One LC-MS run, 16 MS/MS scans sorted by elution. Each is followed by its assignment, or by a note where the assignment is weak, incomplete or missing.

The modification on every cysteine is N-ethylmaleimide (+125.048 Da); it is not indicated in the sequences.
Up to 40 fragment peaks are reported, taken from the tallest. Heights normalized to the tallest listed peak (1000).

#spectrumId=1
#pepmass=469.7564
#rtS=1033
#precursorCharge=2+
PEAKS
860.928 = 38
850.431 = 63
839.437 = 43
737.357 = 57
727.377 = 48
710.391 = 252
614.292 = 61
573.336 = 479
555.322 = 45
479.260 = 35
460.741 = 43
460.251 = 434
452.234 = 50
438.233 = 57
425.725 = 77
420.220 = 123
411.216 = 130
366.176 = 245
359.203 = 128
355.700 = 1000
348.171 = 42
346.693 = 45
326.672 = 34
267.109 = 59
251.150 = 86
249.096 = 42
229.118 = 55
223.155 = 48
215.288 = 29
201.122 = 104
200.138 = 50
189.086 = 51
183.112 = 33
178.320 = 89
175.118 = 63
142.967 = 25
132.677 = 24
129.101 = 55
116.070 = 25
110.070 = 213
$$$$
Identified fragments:
  175.12 y1 +R
  359.20 y3 +PS
  460.25 y4 +T
  573.34 y5 +L
  710.39 y6 +H
  355.70 y6^2+
  839.44 y7 +E
  420.22 y7^2+
  229.12 b2 +VE
  366.18 b3 +H
  479.26 b4 +L
  555.32 y5-18
  346.69 y6-18^2+
  411.22 y7-18^2+
  201.12 a2
  223.16 int HL-28
  249.10 int EH-18
  251.15 int HL
  267.11 int EH
  110.07 immonium H
Possible peptides:
1. VEHLTPSR (confidence 95%)
Chemical formula: C40H67N13O13 | Calculated mass: 937.4981 Da | Precursor mass error: +0.1 ppm | Cleavages seen: 6 of 7 | Species: Rhodotorula toruloides | Neutral mass: 937.498 Da

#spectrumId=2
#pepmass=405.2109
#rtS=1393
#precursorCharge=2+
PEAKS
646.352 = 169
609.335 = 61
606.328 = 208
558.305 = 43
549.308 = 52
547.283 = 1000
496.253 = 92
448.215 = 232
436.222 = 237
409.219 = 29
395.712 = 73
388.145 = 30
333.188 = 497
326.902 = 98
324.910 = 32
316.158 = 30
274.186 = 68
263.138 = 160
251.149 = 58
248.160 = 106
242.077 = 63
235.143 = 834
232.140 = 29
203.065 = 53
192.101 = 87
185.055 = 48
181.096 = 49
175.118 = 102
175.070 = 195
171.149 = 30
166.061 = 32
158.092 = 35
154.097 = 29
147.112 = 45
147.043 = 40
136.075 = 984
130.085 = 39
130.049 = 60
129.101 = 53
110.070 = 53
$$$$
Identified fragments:
  175.12 y1 +R
  232.14 y2 +G
  333.19 y3 +T
  448.22 y4 +D
  547.28 y5 +V
  646.35 y6 +V
  263.14 b2 +YV
  158.09 y1-17
  316.16 y3-17
  235.14 a2
  136.08 immonium Y
Possible peptides:
1. YVVDTGR (confidence 95%)
Chemical formula: C35H56N10O12 | Calculated mass: 808.4079 Da | Precursor mass error: -0.8 ppm | Cleavages seen: 6 of 6 | Neutral mass: 808.407 Da

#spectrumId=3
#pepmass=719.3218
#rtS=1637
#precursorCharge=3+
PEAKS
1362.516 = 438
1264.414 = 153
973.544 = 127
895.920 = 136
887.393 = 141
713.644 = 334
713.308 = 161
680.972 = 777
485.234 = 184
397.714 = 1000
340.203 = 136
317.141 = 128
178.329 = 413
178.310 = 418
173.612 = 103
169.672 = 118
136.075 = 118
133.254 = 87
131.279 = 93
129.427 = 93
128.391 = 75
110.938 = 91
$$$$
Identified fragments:
  340.20 y6^2+
  397.71 y7^2+ +D
  895.92 y18^2+
  1362.52 b14
  887.39 y18-17^2+
  713.31 parent-18^3+
  713.64 parent-17^3+
  136.08 immonium Y
Possible peptides:
1. DSYGGGYGGGYGRDDRGPPPR (confidence 60%)
Neutral mass: 2154.944 Da

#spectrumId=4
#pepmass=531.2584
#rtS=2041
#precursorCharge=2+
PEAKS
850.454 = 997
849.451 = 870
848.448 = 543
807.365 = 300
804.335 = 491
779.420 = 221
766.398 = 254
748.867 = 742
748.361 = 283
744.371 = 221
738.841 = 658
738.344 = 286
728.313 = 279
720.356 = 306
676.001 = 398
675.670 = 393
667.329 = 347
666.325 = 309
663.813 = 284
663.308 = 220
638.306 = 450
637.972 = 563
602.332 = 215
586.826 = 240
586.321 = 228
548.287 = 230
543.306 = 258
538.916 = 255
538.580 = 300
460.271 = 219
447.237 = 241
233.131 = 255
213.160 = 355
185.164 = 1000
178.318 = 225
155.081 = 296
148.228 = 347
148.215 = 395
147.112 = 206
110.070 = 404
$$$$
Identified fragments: none
Possible peptides: none found
Neutral mass: 1060.502 Da

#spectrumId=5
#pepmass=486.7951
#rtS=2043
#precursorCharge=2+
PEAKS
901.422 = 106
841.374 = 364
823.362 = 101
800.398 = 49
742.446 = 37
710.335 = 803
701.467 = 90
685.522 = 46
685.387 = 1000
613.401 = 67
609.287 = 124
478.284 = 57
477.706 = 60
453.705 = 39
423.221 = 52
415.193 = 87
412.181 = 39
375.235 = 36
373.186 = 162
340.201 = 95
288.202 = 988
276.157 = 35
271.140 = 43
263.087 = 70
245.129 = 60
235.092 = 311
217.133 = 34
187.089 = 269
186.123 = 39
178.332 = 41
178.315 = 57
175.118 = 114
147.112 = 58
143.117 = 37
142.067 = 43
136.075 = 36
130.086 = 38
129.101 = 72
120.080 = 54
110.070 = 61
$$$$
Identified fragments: none
Possible peptides: none found
Neutral mass: 971.576 Da

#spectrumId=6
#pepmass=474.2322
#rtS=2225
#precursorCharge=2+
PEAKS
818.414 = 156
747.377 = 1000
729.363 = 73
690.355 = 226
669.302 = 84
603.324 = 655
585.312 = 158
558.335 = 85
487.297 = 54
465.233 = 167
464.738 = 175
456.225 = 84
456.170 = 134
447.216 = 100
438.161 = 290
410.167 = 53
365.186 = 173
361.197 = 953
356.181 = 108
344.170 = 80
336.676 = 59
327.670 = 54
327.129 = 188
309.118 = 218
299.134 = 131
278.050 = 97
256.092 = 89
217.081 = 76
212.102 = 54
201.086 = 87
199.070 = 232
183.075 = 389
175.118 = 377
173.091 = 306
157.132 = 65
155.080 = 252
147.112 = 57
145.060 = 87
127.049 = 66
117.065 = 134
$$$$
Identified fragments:
  175.12 y1 +R
  361.20 y2 +W
  603.32 y4 +EI
  690.36 y5 +S
  747.38 y6 +G
  818.41 y7 +A
  201.09 b2 +EA
  344.17 y2-17
  585.31 y4-18
  336.68 y5-18^2+
  729.36 y6-18
  365.19 y6-18^2+
  183.08 b2-18
  327.13 b4-18
  456.17 b5-18
  173.09 a2
  117.07 int GS-28
  127.05 int GS-18
  145.06 int GS
  199.07 int SE-18
  217.08 int SE
Possible peptides:
1. EAGSEIWR (confidence 95%)
Chemical formula: C41H62N12O14 | Calculated mass: 946.4508 Da | Precursor mass error: -1.1 ppm | Cleavages seen: 6 of 7 | Neutral mass: 946.450 Da

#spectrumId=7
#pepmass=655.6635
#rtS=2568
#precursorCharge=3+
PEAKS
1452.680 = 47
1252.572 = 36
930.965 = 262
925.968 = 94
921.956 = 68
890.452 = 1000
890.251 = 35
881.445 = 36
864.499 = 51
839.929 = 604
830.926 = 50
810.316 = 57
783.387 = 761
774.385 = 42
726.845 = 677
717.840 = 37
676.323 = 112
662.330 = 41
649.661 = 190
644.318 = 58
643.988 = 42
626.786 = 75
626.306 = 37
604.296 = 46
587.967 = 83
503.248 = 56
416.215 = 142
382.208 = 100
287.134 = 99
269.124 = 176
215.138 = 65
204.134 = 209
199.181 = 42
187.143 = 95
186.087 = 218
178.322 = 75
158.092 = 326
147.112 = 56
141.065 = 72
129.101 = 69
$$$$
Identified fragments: none
Possible peptides: unknown
Neutral mass: 1963.969 Da

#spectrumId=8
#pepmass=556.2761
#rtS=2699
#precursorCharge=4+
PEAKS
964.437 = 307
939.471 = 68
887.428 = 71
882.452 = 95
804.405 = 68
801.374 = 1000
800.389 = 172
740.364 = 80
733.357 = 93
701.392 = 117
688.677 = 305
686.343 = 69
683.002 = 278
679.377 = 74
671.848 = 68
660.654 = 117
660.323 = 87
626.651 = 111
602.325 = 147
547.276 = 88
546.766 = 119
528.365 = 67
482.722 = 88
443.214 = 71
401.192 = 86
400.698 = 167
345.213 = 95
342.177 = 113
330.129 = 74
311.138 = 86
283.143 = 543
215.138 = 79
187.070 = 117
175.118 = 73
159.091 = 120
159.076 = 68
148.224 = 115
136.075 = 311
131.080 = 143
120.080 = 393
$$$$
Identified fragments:
  175.12 y1 +R
  660.32 y6
  671.85 y12^2+
  740.36 y13^2+ +H
  804.41 y14^2+ +Q
  882.45 y16^2+ +GV
  939.47 y17^2+ +N
  626.65 y17^3+
  688.68 y18^3+ +W
  159.08 b2 +SA
  443.21 y8-18^2+
  131.08 a2
  330.13 int AEE
  159.09 immonium W
Possible peptides:
1. SAWNGVQHSRPVGWAEEGVR (confidence 90%)
Chemical formula: C97H144N32O29 | Calculated mass: 2221.0777 Da | Precursor mass error: -1.1 ppm | Cleavages seen: 8 of 19 | Neutral mass: 2221.075 Da

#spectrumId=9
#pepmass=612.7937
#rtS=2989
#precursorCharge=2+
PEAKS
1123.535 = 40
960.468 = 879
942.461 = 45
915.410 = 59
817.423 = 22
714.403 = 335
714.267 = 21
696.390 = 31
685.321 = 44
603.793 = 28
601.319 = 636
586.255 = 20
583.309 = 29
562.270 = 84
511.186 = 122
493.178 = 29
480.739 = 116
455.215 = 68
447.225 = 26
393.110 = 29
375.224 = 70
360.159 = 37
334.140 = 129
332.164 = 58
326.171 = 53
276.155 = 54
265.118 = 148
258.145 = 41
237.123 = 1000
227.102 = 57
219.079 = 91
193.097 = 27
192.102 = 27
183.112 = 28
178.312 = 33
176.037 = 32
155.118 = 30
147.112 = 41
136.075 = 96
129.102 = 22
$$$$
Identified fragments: none
Possible peptides: no peptide assigned
Neutral mass: 1223.573 Da

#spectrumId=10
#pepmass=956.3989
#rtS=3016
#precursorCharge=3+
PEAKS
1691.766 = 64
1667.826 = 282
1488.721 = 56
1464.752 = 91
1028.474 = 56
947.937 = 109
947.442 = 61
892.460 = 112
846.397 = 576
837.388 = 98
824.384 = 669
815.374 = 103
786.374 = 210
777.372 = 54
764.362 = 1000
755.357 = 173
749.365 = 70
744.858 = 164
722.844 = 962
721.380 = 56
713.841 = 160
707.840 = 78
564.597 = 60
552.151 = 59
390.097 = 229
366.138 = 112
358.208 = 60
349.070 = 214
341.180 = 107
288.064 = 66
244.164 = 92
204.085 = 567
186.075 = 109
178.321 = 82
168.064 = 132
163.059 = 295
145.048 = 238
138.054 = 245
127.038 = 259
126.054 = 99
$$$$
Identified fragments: none
Possible peptides: not identified
Neutral mass: 2866.175 Da

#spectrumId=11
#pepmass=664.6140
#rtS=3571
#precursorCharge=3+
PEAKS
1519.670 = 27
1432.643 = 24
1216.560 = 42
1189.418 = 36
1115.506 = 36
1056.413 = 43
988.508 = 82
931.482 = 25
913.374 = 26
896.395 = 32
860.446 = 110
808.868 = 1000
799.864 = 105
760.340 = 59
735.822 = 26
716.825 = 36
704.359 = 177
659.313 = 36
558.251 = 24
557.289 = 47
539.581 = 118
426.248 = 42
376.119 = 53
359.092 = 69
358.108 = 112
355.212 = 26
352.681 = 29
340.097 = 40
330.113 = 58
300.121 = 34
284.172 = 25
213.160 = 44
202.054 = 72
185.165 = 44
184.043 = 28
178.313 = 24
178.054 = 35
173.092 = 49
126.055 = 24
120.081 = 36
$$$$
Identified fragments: none
Possible peptides: unassigned
Neutral mass: 1990.820 Da

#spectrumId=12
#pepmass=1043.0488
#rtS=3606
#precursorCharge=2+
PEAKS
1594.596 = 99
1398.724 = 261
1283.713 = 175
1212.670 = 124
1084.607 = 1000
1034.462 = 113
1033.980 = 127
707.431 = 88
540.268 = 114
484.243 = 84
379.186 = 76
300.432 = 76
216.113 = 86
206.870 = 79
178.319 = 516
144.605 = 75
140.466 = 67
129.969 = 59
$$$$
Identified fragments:
  1084.61 y11
  1212.67 y12 +Q
  1283.71 y13 +A
  1398.72 y14 +D
Possible peptides:
1. VASASSALDAQPGNVSLAATVR (confidence 60%)
Neutral mass: 2084.083 Da

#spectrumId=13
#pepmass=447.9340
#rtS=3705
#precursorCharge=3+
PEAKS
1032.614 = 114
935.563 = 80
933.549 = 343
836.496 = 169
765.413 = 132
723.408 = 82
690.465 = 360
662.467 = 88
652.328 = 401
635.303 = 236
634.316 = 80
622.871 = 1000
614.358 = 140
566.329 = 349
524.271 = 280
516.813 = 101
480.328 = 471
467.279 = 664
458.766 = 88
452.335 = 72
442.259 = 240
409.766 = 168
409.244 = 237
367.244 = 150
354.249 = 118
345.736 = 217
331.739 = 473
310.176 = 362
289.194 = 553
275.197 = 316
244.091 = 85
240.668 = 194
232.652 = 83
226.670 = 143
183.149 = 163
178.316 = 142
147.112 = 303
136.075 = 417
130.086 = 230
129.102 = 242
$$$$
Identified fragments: none
Possible peptides: unidentified
Neutral mass: 1340.780 Da

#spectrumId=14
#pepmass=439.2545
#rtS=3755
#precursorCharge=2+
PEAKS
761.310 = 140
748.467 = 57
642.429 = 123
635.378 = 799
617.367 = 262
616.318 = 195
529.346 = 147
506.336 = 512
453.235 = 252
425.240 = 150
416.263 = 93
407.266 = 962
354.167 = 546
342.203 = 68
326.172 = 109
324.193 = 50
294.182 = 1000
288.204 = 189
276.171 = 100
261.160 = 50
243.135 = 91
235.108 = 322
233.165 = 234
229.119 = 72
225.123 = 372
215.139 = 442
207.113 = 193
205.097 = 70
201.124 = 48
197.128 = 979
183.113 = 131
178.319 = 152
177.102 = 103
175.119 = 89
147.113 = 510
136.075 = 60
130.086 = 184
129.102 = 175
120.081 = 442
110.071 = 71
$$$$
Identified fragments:
  147.11 y1 +K
  294.18 y2 +F
  407.27 y3 +L
  506.34 y4 +V
  635.38 y5 +E
  748.47 y6 +L
  243.14 b2 +EL
  129.10 y1-18
  130.09 y1-17
  276.17 y2-18
  617.37 y5-18
  225.12 b2-18
  354.17 b3-18
  453.24 b4-18
  215.14 a2
  201.12 int EV-28
  229.12 int EV
  233.17 int LF-28
  261.16 int LF
  324.19 int LEV-18
  342.20 int LEV
  120.08 immonium F
Possible peptides:
1. ELEVLFK (confidence 98%)
Chemical formula: C42H68N8O12 | Calculated mass: 876.4957 Da | Precursor mass error: -1.4 ppm | Cleavages seen: 6 of 6 | Neutral mass: 876.494 Da

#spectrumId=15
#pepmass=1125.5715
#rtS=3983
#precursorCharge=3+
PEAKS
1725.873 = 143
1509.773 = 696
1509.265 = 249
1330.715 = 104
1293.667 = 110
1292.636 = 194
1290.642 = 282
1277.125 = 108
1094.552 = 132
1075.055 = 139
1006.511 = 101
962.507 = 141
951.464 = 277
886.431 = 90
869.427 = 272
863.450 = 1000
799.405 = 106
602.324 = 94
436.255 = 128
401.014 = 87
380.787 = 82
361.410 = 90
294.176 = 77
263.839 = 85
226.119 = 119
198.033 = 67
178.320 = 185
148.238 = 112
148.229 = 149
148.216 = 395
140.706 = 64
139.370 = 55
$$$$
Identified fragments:
  294.18 y2 +FK
  602.32 y6
  951.46 y9 +PHD
  1290.64 y12 +PEI
  1725.87 y17
  863.45 y17^2+
  962.51 y19^2+ +PT
  1075.06 y21^2+ +PQ
  1509.27 y31^2+
  226.12 int PQ
  436.26 int PPVAA
  1509.77 y31^2+ 13C
Possible peptides:
1. SAAGAPPLASSSSAAPQPTPPVAAPEIPHDGGPPFK (confidence 60%)
Neutral mass: 3373.693 Da

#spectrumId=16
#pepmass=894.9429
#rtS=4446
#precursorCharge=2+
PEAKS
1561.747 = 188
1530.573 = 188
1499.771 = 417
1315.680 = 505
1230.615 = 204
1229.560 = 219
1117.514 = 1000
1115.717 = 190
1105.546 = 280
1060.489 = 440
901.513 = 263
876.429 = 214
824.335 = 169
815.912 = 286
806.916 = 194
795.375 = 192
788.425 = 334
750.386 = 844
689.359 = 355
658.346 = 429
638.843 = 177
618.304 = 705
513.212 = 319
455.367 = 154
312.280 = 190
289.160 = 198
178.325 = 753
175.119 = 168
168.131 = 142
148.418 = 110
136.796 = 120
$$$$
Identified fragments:
  175.12 y1 +R
  289.16 y2 +N
  689.36 y6
  788.43 y7 +V
  901.51 y8 +L
  1315.68 y12
  658.35 y12^2+
  1499.77 y14 +PS
  750.39 y14^2+
  815.91 y15^2+ +M
Possible peptides:
1. SAMPSPTSELVATLDNR (confidence 99%)
Chemical formula: C74H125N21O28S | Calculated mass: 1787.8724 Da | Precursor mass error: -0.6 ppm | Cleavages seen: 8 of 16 | Neutral mass: 1787.871 Da

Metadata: Organisms in this study: Yarrowia lipolytica and Rhodotorula toruloides. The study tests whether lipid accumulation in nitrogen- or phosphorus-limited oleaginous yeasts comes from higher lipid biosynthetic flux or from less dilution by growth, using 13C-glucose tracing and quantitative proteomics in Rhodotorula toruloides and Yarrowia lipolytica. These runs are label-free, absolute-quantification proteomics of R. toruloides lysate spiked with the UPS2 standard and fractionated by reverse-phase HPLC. Experimental condition: strain: IFO0880; material: cells; method: label-free data-dependent acquisition, Orbitrap Fusion Lumos. Digestion enzyme: trypsin. Fragmentation was done with HCD.